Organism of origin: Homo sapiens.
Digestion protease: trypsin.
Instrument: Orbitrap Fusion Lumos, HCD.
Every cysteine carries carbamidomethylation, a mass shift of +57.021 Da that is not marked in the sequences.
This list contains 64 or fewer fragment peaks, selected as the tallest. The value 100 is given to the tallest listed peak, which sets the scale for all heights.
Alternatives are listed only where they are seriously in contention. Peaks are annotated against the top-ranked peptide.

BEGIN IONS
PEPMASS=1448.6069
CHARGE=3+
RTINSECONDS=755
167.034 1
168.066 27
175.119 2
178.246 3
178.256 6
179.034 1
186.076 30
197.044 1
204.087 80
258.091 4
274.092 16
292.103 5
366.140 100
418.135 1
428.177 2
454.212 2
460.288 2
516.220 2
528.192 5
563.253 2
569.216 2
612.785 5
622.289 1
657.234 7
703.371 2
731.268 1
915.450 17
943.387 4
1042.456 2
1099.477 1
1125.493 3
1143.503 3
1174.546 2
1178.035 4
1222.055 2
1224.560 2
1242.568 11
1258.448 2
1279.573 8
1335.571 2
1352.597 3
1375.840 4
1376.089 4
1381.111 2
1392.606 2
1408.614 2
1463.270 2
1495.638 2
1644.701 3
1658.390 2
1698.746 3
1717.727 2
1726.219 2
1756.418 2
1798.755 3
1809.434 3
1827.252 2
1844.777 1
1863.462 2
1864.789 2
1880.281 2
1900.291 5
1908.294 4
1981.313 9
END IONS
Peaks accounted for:
175.12 → y1
460.29 → y4
703.37 → y6
915.45 → y8
1174.55 → y10
1408.61 → y12
1495.64 → y13
1042.46 → y18++
168.07 → HexNAc-2H2O
186.08 → HexNAc-H2O
204.09 → HexNAc
366.14 → HexHexNAc
528.19 → Hex2HexNAc
1178.04 → Y0++
1279.57 → Y1++
1381.11 → Y2++
Assignment: GLTFQQNASSM[+15.9949]CVPDQDTAIR carrying about 1988 Da of N-glycan of unsettled composition, taking the precursor as the M+1 isotope peak (0.90)